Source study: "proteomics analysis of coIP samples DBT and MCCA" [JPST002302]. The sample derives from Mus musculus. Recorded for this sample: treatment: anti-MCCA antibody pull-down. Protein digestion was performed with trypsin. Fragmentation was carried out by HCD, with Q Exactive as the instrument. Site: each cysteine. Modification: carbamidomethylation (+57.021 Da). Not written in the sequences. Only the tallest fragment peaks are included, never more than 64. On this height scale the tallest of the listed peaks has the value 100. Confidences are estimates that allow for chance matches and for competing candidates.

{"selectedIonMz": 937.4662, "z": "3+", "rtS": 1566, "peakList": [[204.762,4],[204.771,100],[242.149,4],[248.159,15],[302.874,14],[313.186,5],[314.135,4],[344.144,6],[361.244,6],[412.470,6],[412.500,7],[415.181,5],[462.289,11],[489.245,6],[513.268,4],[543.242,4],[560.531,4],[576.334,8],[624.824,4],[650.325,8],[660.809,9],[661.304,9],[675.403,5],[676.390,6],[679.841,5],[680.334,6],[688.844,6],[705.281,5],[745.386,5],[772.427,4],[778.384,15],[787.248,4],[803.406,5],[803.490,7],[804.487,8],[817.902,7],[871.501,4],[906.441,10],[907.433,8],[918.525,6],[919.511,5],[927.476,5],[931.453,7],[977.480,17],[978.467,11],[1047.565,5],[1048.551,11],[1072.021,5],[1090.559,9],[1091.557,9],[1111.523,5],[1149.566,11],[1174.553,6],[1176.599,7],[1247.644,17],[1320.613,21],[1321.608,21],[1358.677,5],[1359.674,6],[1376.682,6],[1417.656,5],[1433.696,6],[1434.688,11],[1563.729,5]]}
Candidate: ALQEAHQQALDDLQ(+0.98)AEEDKVNTLTK selected as M+1
P(correct): 90%
Modified residues: deamidation on Q14
Formula: C118H193N33O46
Calculated monoisotopic mass: 2808.3777 Da
Matched intensity: 55%
Order not shown by the fragments: A1-Q3, E4-A5, T24-K25
Ions assigned: b12 M+1 1321.608, b12 1320.613, y11 1247.644, b9 977.480, y2 248.159, b7 778.384, b13 M+1 1434.688, y4 462.289, b8 906.441, b10 M+1 1091.557, b10 1090.559, b12++ 660.809, y7 M+1 804.487, b6 650.325, y5 576.334, y7 803.490, precursor-NH3+++ 931.453, y10 1176.599, y8 918.525, internal-LDD 344.144, y12 1376.682, y12-NH3++ 680.334, b13 1433.696, y12-NH3 1359.674, b9++ 489.245, y3 361.244, y12++ 688.844, b21++ 1174.553, y19-NH3++ 1072.021, b3 313.186, y12-H2O++ 679.841, internal-ALDD 415.181, y6 675.403, y13++ 745.386, y12-H2O 1358.677, y9 1047.565, internal-LQ 242.149, b5 513.268